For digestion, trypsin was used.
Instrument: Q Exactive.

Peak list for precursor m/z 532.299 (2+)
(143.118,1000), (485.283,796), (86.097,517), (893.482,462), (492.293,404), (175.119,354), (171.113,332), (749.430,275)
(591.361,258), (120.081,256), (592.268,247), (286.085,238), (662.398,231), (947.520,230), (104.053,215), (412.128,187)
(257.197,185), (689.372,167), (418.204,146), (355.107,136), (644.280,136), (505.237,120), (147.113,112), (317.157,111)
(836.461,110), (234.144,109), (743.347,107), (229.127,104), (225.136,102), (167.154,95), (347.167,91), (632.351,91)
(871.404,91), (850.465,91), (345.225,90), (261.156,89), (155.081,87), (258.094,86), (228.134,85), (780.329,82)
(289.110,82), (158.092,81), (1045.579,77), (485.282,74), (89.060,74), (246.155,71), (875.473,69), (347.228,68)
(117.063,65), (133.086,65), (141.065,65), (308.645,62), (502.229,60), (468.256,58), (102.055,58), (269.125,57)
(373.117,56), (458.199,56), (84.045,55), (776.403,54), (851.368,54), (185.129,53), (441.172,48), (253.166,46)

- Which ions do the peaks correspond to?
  {"immonium L/I": 86.097, "immonium F": 120.081, "a_2": 143.118, "y_1-17": 158.092, "b_2": 171.113, "y_1": 175.119, "b_3": 228.134, "y_2-17": 229.127, "y_2": 246.155, "y_3": 345.225, "y_4": 492.293, "y_5": 591.361, "y_6": 662.398, "y_7": 749.430, "y_8": 836.461, "y_9-18": 875.473, "y_9": 893.482}

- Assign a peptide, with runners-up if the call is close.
  #1 GLGSSAVFVAR 99%